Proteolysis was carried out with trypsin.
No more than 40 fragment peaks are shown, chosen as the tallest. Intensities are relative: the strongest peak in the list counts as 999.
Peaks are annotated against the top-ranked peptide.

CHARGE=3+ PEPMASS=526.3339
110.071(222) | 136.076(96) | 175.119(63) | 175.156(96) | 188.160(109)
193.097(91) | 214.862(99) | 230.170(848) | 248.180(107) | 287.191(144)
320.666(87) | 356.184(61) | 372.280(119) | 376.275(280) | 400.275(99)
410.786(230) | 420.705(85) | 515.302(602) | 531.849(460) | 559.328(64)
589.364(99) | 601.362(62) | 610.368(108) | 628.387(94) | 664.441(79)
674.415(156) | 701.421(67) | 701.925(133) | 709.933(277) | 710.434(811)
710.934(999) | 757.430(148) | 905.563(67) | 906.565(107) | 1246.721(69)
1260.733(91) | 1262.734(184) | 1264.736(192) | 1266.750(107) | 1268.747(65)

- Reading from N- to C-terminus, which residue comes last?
  K, lysine.

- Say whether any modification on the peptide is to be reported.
  Yes. To be listed: a TMT 6/10/11-plex tag on the N-terminus, a TMT 6/10/11-plex tag on K7 and a TMT 6/10/11-plex tag on K8.

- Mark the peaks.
  230.170 (intact tag); 287.191 (b1); 372.280 (a2); 376.275 (y1); 400.275 (b2); 410.786 (y3(2+)); 515.302 (b3); 531.849 (y5(2+)); 589.364 (y6(2+)); 601.362 (b7(2+)); 628.387 (b4); 757.430 (b5)

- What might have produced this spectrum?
  (tmt)-GIDLESK(tmt)K(tmt)
Match probability: 0.99
Other contenders: none close